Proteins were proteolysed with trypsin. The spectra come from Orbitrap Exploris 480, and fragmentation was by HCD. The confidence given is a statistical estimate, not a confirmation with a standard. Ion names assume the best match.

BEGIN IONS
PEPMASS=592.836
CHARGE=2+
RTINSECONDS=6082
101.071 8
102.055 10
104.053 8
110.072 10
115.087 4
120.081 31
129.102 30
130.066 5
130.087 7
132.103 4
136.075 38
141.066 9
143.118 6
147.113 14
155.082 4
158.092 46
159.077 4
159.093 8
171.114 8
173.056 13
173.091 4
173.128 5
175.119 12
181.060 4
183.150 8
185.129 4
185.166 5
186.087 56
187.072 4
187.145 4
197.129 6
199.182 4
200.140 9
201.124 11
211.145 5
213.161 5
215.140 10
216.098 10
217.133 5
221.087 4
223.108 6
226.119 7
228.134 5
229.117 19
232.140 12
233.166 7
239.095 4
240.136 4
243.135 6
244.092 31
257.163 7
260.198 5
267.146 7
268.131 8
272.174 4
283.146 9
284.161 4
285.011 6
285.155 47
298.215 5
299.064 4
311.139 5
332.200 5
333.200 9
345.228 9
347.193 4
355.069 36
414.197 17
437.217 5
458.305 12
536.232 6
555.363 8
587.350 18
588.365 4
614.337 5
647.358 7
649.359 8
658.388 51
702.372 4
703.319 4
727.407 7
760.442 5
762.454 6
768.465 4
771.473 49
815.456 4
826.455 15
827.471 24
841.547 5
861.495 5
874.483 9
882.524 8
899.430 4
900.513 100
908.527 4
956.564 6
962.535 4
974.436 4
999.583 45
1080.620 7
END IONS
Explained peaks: y(1) at 175.119, y(2) at 232.140, y(3) at 345.228, y(4) at 458.305, y(5) at 587.350, y(6) at 658.388, y(7) at 771.473, y(8) at 900.513, y(9) at 999.583, b(2) at 186.087, b(3) at 285.155, b(4) at 414.197, b(3)-H2O at 267.146, b(3)-NH3 at 268.131, a(2) at 158.092, a(3) at 257.163, AV-CO internal at 143.118, AV internal at 171.114, IA internal at 185.129, VE-CO internal at 201.124, EI-CO internal at 215.140, VE internal at 229.117, EI internal at 243.135, imm. E at 102.055
Call: NAVEIAELLGR (confident)
Mods: none
Calculated monoisotopic mass: 1183.6561 Da
Bonds covered: 9 of 10
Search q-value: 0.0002
Neutral mass: 1183.657 Da
Residues the ladder does not order: N1-A2